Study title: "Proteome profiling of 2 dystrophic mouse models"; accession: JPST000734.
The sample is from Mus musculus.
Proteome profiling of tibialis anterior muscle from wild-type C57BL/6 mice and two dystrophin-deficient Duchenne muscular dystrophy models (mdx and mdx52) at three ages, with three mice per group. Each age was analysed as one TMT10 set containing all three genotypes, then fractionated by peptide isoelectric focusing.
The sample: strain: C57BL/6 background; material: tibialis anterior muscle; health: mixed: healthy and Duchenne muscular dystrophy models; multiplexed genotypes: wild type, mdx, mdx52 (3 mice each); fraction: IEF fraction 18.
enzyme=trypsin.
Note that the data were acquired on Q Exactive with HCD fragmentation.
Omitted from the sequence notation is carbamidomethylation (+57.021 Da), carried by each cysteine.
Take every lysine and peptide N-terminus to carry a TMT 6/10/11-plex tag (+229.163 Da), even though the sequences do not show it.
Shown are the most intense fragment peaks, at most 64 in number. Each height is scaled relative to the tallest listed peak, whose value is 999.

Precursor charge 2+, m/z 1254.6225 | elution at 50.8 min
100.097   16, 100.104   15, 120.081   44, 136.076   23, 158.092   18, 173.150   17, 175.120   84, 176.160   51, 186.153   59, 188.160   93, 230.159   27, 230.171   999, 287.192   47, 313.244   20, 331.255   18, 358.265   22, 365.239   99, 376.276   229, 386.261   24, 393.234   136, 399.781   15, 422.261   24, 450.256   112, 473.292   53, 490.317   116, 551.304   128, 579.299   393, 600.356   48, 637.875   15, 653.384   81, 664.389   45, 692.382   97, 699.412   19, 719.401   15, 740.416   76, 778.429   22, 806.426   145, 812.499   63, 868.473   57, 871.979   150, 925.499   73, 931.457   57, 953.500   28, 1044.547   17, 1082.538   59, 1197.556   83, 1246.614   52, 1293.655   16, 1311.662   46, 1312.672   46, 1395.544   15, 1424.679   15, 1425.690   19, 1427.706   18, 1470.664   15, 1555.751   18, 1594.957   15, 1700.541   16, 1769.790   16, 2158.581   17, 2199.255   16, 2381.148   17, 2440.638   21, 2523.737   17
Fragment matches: 230.171 whole tag; 579.299 b3+; 376.276 y1+; 806.426 b5+; 393.234 b1+; 551.304 a3+; 490.317 y2+; 450.256 b2+; 365.239 a1+; 692.382 b4+; 1197.556 b8+; 653.384 y3+; 740.416 y4+; 925.499 a6+; 1082.538 b7+; 868.473 y5+; 473.292 y2-NH3+; 664.389 a4+; 120.081 imm(F); 953.500 b6+; 422.261 a2+; 136.076 imm(Y); 778.429 a5+; 358.265 y1-H2O+; 1425.690 b10+ iso1; 1555.751 y11+; 1293.655 y9-H2O+; 1424.679 b10+
Peptide candidates:
1) YGEINFEDLNSEQSYNK 99%
Modifications: only the fixed ones; Chemical formula: C105[13C]8H168N24[15N]2O38; Calculated monoisotopic mass: 2507.2222 Da; Bond coverage: 14 of 16; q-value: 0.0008; Protein: Retinol dehydrogenase 14 (Rdh14, Q9ERI6); Residues whose order the peaks leave open: L9-N10, S11-E12